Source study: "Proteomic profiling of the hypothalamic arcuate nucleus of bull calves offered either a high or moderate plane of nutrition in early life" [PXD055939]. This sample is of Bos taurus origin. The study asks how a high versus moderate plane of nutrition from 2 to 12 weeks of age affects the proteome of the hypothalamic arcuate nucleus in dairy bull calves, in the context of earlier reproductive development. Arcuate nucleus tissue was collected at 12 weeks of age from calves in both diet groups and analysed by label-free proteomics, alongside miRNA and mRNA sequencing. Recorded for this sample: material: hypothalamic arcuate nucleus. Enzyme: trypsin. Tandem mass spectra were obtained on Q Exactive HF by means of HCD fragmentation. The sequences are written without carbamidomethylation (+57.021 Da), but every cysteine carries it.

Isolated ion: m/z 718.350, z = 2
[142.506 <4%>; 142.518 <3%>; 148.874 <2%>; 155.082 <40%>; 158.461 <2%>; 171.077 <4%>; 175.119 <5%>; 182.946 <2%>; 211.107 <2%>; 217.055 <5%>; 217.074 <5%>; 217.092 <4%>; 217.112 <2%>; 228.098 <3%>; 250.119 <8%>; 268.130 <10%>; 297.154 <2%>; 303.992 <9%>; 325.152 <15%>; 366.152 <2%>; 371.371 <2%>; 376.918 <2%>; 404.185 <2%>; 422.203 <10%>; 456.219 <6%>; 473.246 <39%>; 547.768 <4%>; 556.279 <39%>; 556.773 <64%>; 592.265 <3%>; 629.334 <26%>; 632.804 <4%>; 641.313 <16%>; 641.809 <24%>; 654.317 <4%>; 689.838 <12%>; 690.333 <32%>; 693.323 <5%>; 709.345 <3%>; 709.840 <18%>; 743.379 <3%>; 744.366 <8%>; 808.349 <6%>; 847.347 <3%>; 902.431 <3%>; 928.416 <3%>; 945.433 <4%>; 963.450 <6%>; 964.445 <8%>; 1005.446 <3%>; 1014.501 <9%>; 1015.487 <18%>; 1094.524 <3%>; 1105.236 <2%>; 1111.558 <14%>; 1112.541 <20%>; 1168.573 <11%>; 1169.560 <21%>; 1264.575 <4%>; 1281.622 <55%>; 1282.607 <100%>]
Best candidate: GPP[Oxidation]GPP[Oxidation]GTNGVP[Oxidation]GQR
How sure: leaning
Interpreted peaks: [(175.119, "y1"), (473.246, "y4"), (629.334, "y6"), (743.379, "y7"), (1014.501, "y10"), (1111.558, "y11"), (556.279, "y11(2+)"), (1168.573, "y12"), (1281.622, "y13"), (641.313, "y13(2+)"), (689.838, "y14(2+)"), (155.082, "b2"), (268.130, "b3"), (325.152, "b4"), (422.203, "b5"), (592.265, "b7"), (693.323, "b8"), (963.450, "b11"), (456.219, "y4-NH3"), (1094.524, "y11-NH3"), (547.768, "y11-NH3(2+)"), (1264.575, "y13-NH3"), (632.804, "y13-NH3(2+)"), (250.119, "b3-H2O"), (847.347, "b10-NH3"), (945.433, "b11-H2O"), (297.154, "a4"), (709.345, "precursor-H2O(2+)"), (709.840, "precursor-NH3(2+)"), (171.077, "int. P[Oxidation]G"), (211.107, "int. PP[Oxidation]"), (641.809, "y13(2+)+i")]